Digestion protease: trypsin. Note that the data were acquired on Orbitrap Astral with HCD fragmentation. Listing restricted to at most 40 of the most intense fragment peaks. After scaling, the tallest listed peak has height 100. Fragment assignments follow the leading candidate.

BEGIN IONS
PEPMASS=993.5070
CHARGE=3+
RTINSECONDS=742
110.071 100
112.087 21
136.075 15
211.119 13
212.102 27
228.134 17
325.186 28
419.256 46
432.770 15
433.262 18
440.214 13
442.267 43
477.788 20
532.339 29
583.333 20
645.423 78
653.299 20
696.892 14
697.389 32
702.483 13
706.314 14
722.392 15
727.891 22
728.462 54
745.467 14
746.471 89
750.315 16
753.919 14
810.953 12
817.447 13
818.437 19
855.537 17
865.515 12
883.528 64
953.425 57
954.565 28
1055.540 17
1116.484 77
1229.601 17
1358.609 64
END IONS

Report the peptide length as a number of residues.
The peptide has 22 residues.

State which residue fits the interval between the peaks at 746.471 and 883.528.
gap=137.057; residue=histidine (H); residue mass=137.059

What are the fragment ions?
653.299 y5 | 953.425 y7 | 1116.484 y8 | 1358.609 y10 | 419.256 b1 | 532.339 b2 | 645.423 b3 | 746.471 b4 | 883.528 b5 | 442.267 b5++ | 954.565 b6 | 477.788 b6++ | 583.333 b8++ | 697.389 b10++ | 810.953 b12++ | 750.315 y6-NH3 | 728.462 b4-H2O | 865.515 b5-H2O | 433.262 b5-H2O++ | 855.537 a5 | 212.102 int PN | 228.134 int NL | 325.186 int PNL | 440.214 int PNLD | 110.071 immonium H | 112.087 immonium R-NH3 | 136.075 immonium Y

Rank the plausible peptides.
[+304.2071]-NIITHAPNLDNIELYWNSYNNR
Probability: 99%

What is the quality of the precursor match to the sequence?
The calculated value is m/z 993.5075, and the resulting error is -0.5 ppm.

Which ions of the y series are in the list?
y5, y7, y8 and y10.

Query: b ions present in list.
b1, b2, b3, b4, b5, b6, b8, b10 and b12.